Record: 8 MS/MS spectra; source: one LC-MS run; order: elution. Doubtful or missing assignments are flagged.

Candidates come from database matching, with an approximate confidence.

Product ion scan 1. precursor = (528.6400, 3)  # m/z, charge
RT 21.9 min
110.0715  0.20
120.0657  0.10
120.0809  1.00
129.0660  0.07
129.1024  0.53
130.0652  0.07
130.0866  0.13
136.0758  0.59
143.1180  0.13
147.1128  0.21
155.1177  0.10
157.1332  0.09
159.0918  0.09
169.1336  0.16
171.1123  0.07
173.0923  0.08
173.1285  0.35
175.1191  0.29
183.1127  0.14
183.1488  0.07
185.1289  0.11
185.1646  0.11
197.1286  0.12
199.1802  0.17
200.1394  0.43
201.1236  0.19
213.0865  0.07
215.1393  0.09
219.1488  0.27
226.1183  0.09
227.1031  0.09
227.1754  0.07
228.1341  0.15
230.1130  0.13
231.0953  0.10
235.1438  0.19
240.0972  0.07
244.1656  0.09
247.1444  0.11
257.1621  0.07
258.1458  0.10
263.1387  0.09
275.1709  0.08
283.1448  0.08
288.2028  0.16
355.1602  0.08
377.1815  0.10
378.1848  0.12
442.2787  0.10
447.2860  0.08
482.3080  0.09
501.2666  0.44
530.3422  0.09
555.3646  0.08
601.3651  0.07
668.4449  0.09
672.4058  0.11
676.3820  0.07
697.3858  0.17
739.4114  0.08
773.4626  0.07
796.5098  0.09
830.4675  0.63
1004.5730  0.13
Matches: unassigned
Precursor neutral mass: 1582.898 Da

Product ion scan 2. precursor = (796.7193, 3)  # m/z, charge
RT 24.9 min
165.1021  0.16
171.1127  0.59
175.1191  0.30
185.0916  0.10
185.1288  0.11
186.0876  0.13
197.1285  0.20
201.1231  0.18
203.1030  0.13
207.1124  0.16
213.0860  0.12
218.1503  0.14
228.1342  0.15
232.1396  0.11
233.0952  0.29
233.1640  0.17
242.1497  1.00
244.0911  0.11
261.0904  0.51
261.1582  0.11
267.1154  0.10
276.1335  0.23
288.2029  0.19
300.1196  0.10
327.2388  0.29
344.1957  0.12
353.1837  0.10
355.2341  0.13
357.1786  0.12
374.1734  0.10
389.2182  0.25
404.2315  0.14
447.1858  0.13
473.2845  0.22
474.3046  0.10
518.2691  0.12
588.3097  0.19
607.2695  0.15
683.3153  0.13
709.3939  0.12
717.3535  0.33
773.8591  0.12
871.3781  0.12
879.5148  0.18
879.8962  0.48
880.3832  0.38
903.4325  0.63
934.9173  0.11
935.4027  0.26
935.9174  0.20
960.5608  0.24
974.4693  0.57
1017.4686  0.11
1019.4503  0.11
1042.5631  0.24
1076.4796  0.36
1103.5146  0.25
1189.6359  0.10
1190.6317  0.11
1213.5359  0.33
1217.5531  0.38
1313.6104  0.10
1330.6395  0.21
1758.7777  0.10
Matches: unknown
Precursor neutral mass: 2387.136 Da
Seems to contain ions of: MELNEAWEDLQGR/2 at m/z 795.86, with y1 175.1191, y2 232.1396, b2 261.0904, b3 374.1734, y4 473.2845, y5 588.3097, y6 717.3535, y7 903.4325, y8 974.4693, y9 1103.5146, y10 1217.5531, y11 1330.6395

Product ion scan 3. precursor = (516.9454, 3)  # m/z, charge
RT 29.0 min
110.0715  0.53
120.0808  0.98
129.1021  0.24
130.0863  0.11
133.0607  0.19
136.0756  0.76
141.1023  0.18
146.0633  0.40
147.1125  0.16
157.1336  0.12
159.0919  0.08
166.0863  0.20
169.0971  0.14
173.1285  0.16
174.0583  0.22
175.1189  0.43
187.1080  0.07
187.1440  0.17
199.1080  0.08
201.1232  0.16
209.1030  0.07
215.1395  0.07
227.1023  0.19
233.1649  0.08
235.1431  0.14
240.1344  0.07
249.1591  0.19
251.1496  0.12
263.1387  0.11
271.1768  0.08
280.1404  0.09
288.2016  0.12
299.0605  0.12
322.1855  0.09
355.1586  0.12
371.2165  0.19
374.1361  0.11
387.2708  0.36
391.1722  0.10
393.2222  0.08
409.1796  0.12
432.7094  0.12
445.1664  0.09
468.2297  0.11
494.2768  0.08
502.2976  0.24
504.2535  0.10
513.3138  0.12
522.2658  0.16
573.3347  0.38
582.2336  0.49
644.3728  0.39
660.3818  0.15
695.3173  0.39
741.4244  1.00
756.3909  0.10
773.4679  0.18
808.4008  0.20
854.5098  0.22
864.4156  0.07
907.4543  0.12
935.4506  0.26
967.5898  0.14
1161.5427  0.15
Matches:
1. (ac)-MEAAHLLPAADVLR 0.99
Formula: C68H113N19O20S
Precursor neutral mass: 1547.814 Da
Fragment assignments:
110.0715  0.53 [imm. H]
120.0808  0.98 [n/a]
129.1021  0.24 [n/a]
130.0863  0.11 [n/a]
133.0607  0.19 [n/a]
136.0756  0.76 [n/a]
141.1023  0.18 [internal-PA-CO]
146.0633  0.40 [a1]
147.1125  0.16 [n/a]
157.1336  0.12 [n/a]
159.0919  0.08 [n/a]
166.0863  0.20 [n/a]
169.0971  0.14 [internal-PA]
173.1285  0.16 [n/a]
174.0583  0.22 [b1]
175.1189  0.43 [y1]
187.1080  0.07 [n/a]
187.1440  0.17 [n/a]
199.1080  0.08 [n/a]
201.1232  0.16 [n/a]
209.1030  0.07 [internal-AH]
215.1395  0.07 [n/a]
227.1023  0.19 [n/a]
233.1649  0.08 [n/a]
235.1431  0.14 [n/a]
240.1344  0.07 [internal-PAA]
249.1591  0.19 [n/a]
251.1496  0.12 [internal-HL]
263.1387  0.11 [n/a]
271.1768  0.08 [y2-NH3]
280.1404  0.09 [internal-AAH]
288.2016  0.12 [y2]
299.0605  0.12 [n/a]
322.1855  0.09 [internal-AHL]
355.1586  0.12 [internal-PAAD]
371.2165  0.19 [y7^2+]
374.1361  0.11 [b3]
387.2708  0.36 [y3]
391.1722  0.10 [n/a]
393.2222  0.08 [internal-AAHL]
409.1796  0.12 [internal-EAAH]
432.7094  0.12 [n/a]
445.1664  0.09 [n/a]
468.2297  0.11 [n/a]
494.2768  0.08 [n/a]
502.2976  0.24 [y4]
504.2535  0.10 [n/a]
513.3138  0.12 [n/a]
522.2658  0.16 [n/a]
573.3347  0.38 [y5]
582.2336  0.49 [b5]
644.3728  0.39 [y6]
660.3818  0.15 [n/a]
695.3173  0.39 [b6]
741.4244  1.00 [y7]
756.3909  0.10 [n/a]
773.4679  0.18 [n/a]
808.4008  0.20 [b7]
854.5098  0.22 [y8]
864.4156  0.07 [n/a]
907.4543  0.12 [n/a]
935.4506  0.26 [n/a]
967.5898  0.14 [y9]
1161.5427  0.15 [n/a]

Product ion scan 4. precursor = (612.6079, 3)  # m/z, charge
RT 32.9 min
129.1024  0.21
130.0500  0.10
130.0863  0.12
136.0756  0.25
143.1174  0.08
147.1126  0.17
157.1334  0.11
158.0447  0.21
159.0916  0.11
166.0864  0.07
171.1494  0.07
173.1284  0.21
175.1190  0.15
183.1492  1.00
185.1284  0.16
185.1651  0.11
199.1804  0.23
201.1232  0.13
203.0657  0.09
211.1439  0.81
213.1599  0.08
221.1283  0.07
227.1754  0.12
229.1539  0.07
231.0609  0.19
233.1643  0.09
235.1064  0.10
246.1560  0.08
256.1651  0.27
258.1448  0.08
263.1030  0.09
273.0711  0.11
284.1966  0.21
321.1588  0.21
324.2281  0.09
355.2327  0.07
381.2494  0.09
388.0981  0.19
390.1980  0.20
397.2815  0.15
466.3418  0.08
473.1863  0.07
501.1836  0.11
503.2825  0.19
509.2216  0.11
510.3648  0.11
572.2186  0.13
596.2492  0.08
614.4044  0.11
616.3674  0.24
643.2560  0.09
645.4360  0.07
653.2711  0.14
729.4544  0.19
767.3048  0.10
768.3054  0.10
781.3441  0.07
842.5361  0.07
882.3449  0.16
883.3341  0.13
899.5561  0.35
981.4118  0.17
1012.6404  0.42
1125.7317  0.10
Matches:
1. (ac)-DDDIAALVVDNGSGMC(pam)K 0.99
Formula: C74H122N20O30S2
Precursor neutral mass: 1834.802 Da
Fragment assignments:
129.1024  0.21 [y1-H2O]
130.0500  0.10 [a1]
130.0863  0.12 [y1-NH3]
136.0756  0.25 [n/a]
143.1174  0.08 [n/a]
147.1126  0.17 [y1]
157.1334  0.11 [n/a]
158.0447  0.21 [b1]
159.0916  0.11 [n/a]
166.0864  0.07 [n/a]
171.1494  0.07 [n/a]
173.1284  0.21 [n/a]
175.1190  0.15 [n/a]
183.1492  1.00 [n/a]
185.1284  0.16 [n/a]
185.1651  0.11 [n/a]
199.1804  0.23 [n/a]
201.1232  0.13 [n/a]
203.0657  0.09 [n/a]
211.1439  0.81 [n/a]
213.1599  0.08 [n/a]
221.1283  0.07 [n/a]
227.1754  0.12 [n/a]
229.1539  0.07 [n/a]
231.0609  0.19 [n/a]
233.1643  0.09 [n/a]
235.1064  0.10 [n/a]
246.1560  0.08 [n/a]
256.1651  0.27 [internal-IAA]
258.1448  0.08 [n/a]
263.1030  0.09 [n/a]
273.0711  0.11 [b2]
284.1966  0.21 [internal-ALV]
321.1588  0.21 [y2]
324.2281  0.09 [n/a]
355.2327  0.07 [internal-AALV]
381.2494  0.09 [n/a]
388.0981  0.19 [b3]
390.1980  0.20 [n/a]
397.2815  0.15 [n/a]
466.3418  0.08 [n/a]
473.1863  0.07 [a4]
501.1836  0.11 [b4]
503.2825  0.19 [n/a]
509.2216  0.11 [y4]
510.3648  0.11 [n/a]
572.2186  0.13 [b5]
596.2492  0.08 [y5]
614.4044  0.11 [n/a]
616.3674  0.24 [n/a]
643.2560  0.09 [b6]
645.4360  0.07 [n/a]
653.2711  0.14 [y6]
729.4544  0.19 [n/a]
767.3048  0.10 [n/a]
768.3054  0.10 [n/a]
781.3441  0.07 [n/a]
842.5361  0.07 [n/a]
882.3449  0.16 [y8]
883.3341  0.13 [n/a]
899.5561  0.35 [n/a]
981.4118  0.17 [y9]
1012.6404  0.42 [n/a]
1125.7317  0.10 [n/a]

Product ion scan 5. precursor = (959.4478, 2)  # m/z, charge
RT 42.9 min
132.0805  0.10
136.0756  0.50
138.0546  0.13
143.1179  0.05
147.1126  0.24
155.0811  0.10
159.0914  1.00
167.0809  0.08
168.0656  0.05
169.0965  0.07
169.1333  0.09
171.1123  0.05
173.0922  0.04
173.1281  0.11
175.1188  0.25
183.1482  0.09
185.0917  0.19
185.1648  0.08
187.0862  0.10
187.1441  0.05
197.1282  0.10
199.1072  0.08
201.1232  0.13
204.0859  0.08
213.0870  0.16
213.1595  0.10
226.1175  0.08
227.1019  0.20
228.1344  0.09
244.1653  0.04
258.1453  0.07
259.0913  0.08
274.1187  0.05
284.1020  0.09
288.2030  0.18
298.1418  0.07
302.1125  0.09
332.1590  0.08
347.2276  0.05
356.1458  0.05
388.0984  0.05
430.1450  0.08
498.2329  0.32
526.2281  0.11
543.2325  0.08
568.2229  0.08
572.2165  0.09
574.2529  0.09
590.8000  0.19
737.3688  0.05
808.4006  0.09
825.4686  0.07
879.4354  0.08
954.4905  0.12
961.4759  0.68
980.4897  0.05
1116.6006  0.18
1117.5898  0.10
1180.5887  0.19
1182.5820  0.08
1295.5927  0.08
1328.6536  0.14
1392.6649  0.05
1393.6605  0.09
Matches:
1. (pyro)-QLDWPDPEEAFM(ox)ITVK 0.90
Formula: C88H128N18O28S
Precursor neutral mass: 1916.881 Da
Fragment assignments:
132.0805  0.10 [n/a]
136.0756  0.50 [n/a]
138.0546  0.13 [n/a]
143.1179  0.05 [n/a]
147.1126  0.24 [y1]
155.0811  0.10 [n/a]
159.0914  1.00 [imm. W]
167.0809  0.08 [n/a]
168.0656  0.05 [n/a]
169.0965  0.07 [n/a]
169.1333  0.09 [n/a]
171.1123  0.05 [n/a]
173.0922  0.04 [n/a]
173.1281  0.11 [n/a]
175.1188  0.25 [n/a]
183.1482  0.09 [n/a]
185.0917  0.19 [n/a]
185.1648  0.08 [n/a]
187.0862  0.10 [n/a]
187.1441  0.05 [n/a]
197.1282  0.10 [a2]
199.1072  0.08 [n/a]
201.1232  0.13 [n/a]
204.0859  0.08 [n/a]
213.0870  0.16 [n/a]
213.1595  0.10 [n/a]
226.1175  0.08 [n/a]
227.1019  0.20 [n/a]
228.1344  0.09 [n/a]
244.1653  0.04 [n/a]
258.1453  0.07 [n/a]
259.0913  0.08 [n/a]
274.1187  0.05 [n/a]
284.1020  0.09 [n/a]
288.2030  0.18 [n/a]
298.1418  0.07 [n/a]
302.1125  0.09 [n/a]
332.1590  0.08 [n/a]
347.2276  0.05 [y3]
356.1458  0.05 [internal-PEE]
388.0984  0.05 [n/a]
430.1450  0.08 [n/a]
498.2329  0.32 [a4]
526.2281  0.11 [b4]
543.2325  0.08 [n/a]
568.2229  0.08 [internal-PDPEE]
572.2165  0.09 [n/a]
574.2529  0.09 [internal-PEEAF]
590.8000  0.19 [y10^2+]
737.3688  0.05 [n/a]
808.4006  0.09 [n/a]
825.4686  0.07 [n/a]
879.4354  0.08 [n/a]
954.4905  0.12 [y8]
961.4759  0.68 [n/a]
980.4897  0.05 [n/a]
1116.6006  0.18 [n/a]
1117.5898  0.10 [n/a]
1180.5887  0.19 [y10]
1182.5820  0.08 [n/a]
1295.5927  0.08 [n/a]
1328.6536  0.14 [n/a]
1392.6649  0.05 [y12]
1393.6605  0.09 [n/a]

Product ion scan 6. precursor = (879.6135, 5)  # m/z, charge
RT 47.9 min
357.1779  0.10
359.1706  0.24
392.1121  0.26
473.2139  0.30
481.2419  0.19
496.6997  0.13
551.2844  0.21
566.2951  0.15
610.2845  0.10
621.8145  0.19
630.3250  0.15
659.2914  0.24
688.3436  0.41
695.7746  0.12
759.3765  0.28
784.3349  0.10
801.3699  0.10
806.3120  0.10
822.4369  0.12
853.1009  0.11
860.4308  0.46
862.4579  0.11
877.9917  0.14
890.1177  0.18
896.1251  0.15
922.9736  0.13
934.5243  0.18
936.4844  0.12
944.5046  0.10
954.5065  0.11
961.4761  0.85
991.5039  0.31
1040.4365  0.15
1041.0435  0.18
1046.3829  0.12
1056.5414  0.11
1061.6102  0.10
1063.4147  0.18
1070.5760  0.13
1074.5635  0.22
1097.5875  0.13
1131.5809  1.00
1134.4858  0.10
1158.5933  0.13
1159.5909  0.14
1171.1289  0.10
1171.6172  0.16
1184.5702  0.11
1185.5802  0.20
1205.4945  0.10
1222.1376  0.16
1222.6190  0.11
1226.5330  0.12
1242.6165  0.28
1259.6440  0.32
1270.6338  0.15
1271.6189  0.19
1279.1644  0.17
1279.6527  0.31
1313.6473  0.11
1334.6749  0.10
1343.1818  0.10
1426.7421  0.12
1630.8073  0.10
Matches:
1. AAPFNNWM(ox)EGAM(ox)EDLQDTFIVHTIEEIQGLTTAHEQFK 0.99
Formula: C194H289N49O64S2
Precursor neutral mass: 4393.031 Da
Fragment assignments:
357.1779  0.10 [internal-DLQ]
359.1706  0.24 [internal-PFN]
392.1121  0.26 [internal-M(ox)ED]
473.2139  0.30 [internal-PFNN]
481.2419  0.19 [y8^2+]
496.6997  0.13 [n/a]
551.2844  0.21 [y4]
566.2951  0.15 [y10^2+]
610.2845  0.10 [n/a]
621.8145  0.19 [y11-NH3^2+]
630.3250  0.15 [y11^2+]
659.2914  0.24 [internal-PFNNW]
688.3436  0.41 [y5]
695.7746  0.12 [n/a]
759.3765  0.28 [y6]
784.3349  0.10 [b7-NH3]
801.3699  0.10 [b7]
806.3120  0.10 [n/a]
822.4369  0.12 [n/a]
853.1009  0.11 [y22^3+]
860.4308  0.46 [y7]
862.4579  0.11 [n/a]
877.9917  0.14 [n/a]
890.1177  0.18 [n/a]
896.1251  0.15 [n/a]
922.9736  0.13 [y16^2+]
934.5243  0.18 [n/a]
936.4844  0.12 [n/a]
944.5046  0.10 [n/a]
954.5065  0.11 [n/a]
961.4761  0.85 [y8]
991.5039  0.31 [y17^2+]
1040.4365  0.15 [n/a]
1041.0435  0.18 [y18^2+]
1046.3829  0.12 [n/a]
1056.5414  0.11 [y9-H2O]
1061.6102  0.10 [n/a]
1063.4147  0.18 [n/a]
1070.5760  0.13 [n/a]
1074.5635  0.22 [y9]
1097.5875  0.13 [y19^2+]
1131.5809  1.00 [y10]
1134.4858  0.10 [b10]
1158.5933  0.13 [n/a]
1159.5909  0.14 [n/a]
1171.1289  0.10 [y20^2+]
1171.6172  0.16 [n/a]
1184.5702  0.11 [n/a]
1185.5802  0.20 [n/a]
1205.4945  0.10 [b11]
1222.1376  0.16 [n/a]
1222.6190  0.11 [n/a]
1226.5330  0.12 [n/a]
1242.6165  0.28 [y11-NH3]
1259.6440  0.32 [y11]
1270.6338  0.15 [y22-NH3^2+]
1271.6189  0.19 [n/a]
1279.1644  0.17 [y22^2+]
1279.6527  0.31 [n/a]
1313.6473  0.11 [n/a]
1334.6749  0.10 [y23-NH3^2+]
1343.1818  0.10 [y23^2+]
1426.7421  0.12 [n/a]
1630.8073  0.10 [y14]

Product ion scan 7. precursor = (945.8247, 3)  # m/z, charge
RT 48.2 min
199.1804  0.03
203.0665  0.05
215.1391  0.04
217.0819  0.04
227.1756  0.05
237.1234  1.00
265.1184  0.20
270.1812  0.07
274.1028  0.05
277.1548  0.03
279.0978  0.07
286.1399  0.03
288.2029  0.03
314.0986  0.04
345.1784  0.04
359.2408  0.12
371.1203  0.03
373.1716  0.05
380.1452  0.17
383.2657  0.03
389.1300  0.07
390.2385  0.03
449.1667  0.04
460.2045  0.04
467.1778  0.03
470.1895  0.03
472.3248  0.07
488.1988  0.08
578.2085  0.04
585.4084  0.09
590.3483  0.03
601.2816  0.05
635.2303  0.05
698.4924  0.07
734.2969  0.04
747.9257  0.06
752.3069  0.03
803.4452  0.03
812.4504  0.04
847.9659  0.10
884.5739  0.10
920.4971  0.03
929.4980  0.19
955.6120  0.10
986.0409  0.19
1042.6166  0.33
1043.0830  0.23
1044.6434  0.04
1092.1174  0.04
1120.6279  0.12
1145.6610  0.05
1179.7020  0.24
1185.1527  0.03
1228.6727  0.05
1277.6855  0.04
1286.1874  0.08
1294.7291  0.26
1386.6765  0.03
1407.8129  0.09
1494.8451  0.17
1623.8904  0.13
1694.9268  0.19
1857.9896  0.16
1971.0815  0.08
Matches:
1. TYDSEGVILYAESIDHSAWLLIALR 0.99
Formula: C130H199N31O40
Precursor neutral mass: 2834.452 Da
Fragment assignments:
199.1804  0.03 [internal-IL-CO]
203.0665  0.05 [internal-DS]
215.1391  0.04 [n/a]
217.0819  0.04 [internal-SE]
227.1756  0.05 [internal-IL]
237.1234  1.00 [a2]
265.1184  0.20 [b2]
270.1812  0.07 [internal-GVI]
274.1028  0.05 [internal-SEG]
277.1548  0.03 [internal-LY]
279.0978  0.07 [internal-YD]
286.1399  0.03 [internal-EGV]
288.2029  0.03 [y2]
314.0986  0.04 [n/a]
345.1784  0.04 [n/a]
359.2408  0.12 [y3]
371.1203  0.03 [n/a]
373.1716  0.05 [internal-SEGV]
380.1452  0.17 [b3]
383.2657  0.03 [internal-GVIL]
389.1300  0.07 [internal-DSEG]
390.2385  0.03 [internal-ILY]
449.1667  0.04 [b4-H2O]
460.2045  0.04 [n/a]
467.1778  0.03 [b4]
470.1895  0.03 [n/a]
472.3248  0.07 [y4]
488.1988  0.08 [n/a]
578.2085  0.04 [b5-H2O]
585.4084  0.09 [y5]
590.3483  0.03 [n/a]
601.2816  0.05 [n/a]
635.2303  0.05 [b6-H2O]
698.4924  0.07 [y6]
734.2969  0.04 [b7-H2O]
747.9257  0.06 [y13^2+]
752.3069  0.03 [b7]
803.4452  0.03 [y14-H2O^2+]
812.4504  0.04 [y14^2+]
847.9659  0.10 [y15^2+]
884.5739  0.10 [y7]
920.4971  0.03 [y16-H2O^2+]
929.4980  0.19 [y16^2+]
955.6120  0.10 [y8]
986.0409  0.19 [y17^2+]
1042.6166  0.33 [n/a]
1043.0830  0.23 [n/a]
1044.6434  0.04 [n/a]
1092.1174  0.04 [y19^2+]
1120.6279  0.12 [y20^2+]
1145.6610  0.05 [n/a]
1179.7020  0.24 [y10]
1185.1527  0.03 [y21^2+]
1228.6727  0.05 [y22^2+]
1277.6855  0.04 [n/a]
1286.1874  0.08 [y23^2+]
1294.7291  0.26 [y11]
1386.6765  0.03 [n/a]
1407.8129  0.09 [y12]
1494.8451  0.17 [y13]
1623.8904  0.13 [y14]
1694.9268  0.19 [y15]
1857.9896  0.16 [y16]
1971.0815  0.08 [y17]

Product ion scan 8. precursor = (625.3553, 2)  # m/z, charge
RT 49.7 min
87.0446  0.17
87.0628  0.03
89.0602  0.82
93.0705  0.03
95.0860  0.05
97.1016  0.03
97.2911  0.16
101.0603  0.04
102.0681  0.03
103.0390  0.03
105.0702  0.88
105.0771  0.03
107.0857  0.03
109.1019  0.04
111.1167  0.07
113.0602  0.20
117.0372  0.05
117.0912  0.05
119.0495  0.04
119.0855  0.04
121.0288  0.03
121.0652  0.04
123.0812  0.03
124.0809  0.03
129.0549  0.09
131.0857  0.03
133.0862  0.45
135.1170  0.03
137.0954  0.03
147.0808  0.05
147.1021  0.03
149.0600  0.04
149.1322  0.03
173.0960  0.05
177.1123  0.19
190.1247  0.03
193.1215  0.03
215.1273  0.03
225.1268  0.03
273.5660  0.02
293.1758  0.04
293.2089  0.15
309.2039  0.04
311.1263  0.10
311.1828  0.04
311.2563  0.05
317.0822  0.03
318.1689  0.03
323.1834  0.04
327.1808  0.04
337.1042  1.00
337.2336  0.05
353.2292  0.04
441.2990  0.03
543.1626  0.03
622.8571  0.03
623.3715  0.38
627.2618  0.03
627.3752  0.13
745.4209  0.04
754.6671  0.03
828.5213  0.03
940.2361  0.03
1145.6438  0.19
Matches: unassigned
Precursor neutral mass: 1248.696 Da

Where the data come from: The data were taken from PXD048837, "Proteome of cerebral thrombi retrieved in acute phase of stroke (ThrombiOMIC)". The analysed material came from Homo sapiens. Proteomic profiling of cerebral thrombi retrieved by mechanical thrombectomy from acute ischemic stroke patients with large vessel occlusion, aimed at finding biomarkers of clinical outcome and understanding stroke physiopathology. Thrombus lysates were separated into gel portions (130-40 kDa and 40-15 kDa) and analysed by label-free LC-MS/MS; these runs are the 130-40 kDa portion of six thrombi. Thrombi homogenized in urea/thiourea/DDM/DTT lysis buffer, 100 µg protein short-run on urea PAGE, gel cut at 40 kDa, in-gel trypsin digestion; nanoLC (EASY-Spray C18, 120 min gradient) on Q Exactive Plus, label-free DDA. The sample was digested using trypsin. The method of fragmentation was HCD.